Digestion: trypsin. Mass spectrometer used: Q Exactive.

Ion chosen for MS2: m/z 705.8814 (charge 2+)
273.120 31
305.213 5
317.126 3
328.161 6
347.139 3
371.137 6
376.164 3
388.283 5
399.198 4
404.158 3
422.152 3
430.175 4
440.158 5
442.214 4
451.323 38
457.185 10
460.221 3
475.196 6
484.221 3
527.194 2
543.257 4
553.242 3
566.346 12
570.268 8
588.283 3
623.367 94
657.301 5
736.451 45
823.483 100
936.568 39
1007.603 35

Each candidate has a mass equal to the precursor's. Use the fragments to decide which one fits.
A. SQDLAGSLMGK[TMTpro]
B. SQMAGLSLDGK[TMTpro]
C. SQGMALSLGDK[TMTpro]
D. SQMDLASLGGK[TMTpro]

SQGMALSLGDK[TMTpro], listed as C.

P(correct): 0.99
Annotation: 273.120 is b3+, 305.213 is tag ion, 317.126 is internal QGM, 376.164 is a4+, 404.158 is b4+, 451.323 is y1+, 457.185 is b5-H2O+, 475.196 is b5+, 566.346 is y2+, 570.268 is b6-H2O+, 588.283 is b6+, 623.367 is y3+, 657.301 is b7-H2O+, 736.451 is y4+, 823.483 is y5+, 936.568 is y6+, 1007.603 is y7+